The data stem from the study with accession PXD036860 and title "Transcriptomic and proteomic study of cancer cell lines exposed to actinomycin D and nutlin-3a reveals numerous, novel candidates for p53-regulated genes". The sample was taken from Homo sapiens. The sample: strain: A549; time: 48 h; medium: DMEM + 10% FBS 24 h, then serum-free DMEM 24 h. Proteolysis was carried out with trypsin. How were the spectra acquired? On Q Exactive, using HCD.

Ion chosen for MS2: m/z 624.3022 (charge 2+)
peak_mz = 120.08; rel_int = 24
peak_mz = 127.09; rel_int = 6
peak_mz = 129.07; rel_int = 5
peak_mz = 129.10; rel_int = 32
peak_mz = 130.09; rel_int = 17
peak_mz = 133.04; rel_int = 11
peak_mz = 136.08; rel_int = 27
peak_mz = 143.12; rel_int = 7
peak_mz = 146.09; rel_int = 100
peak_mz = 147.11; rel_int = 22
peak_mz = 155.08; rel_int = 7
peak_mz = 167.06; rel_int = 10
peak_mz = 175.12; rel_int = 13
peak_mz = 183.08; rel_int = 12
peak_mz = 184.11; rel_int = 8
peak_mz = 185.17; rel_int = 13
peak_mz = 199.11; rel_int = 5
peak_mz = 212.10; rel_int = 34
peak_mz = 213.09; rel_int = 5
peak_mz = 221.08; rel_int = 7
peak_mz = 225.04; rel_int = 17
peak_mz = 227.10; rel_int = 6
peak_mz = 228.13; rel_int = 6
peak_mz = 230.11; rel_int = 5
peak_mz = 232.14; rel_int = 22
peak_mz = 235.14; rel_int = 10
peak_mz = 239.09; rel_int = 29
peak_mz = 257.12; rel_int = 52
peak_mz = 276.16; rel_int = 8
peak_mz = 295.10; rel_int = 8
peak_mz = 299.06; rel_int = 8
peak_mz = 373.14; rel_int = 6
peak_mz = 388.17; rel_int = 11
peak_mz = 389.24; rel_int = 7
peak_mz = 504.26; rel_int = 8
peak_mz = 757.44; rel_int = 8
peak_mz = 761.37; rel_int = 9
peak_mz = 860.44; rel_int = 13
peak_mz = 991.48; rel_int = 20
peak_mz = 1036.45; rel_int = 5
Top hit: (+57.02)-AQMVQEDLEK (prob. 85%); anything else (prob. 15%)
Chemical formula: C51H86N14O20S; Monoisotopic mass: 1246.5864 Da; Explained intensity: 34%; Bond coverage: 8 of 9; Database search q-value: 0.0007; Protein: Moesin (MSN, P26038); Protein positions: 449-458; Residues the ladder does not order: Q5-E6
Peak annotations: 147.11 (y1 +K), 276.16 (y2 +E), 389.24 (y3 +L), 504.26 (y4 +D), 761.37 (y6 +QE), 860.44 (y7 +V), 991.48 (y8 +M), 129.07 (b1 +(+57.02)-A), 257.12 (b2 +Q), 388.17 (b3 +M), 129.10 (y1-H2O), 130.09 (y1-NH3), 373.14 (internal QED)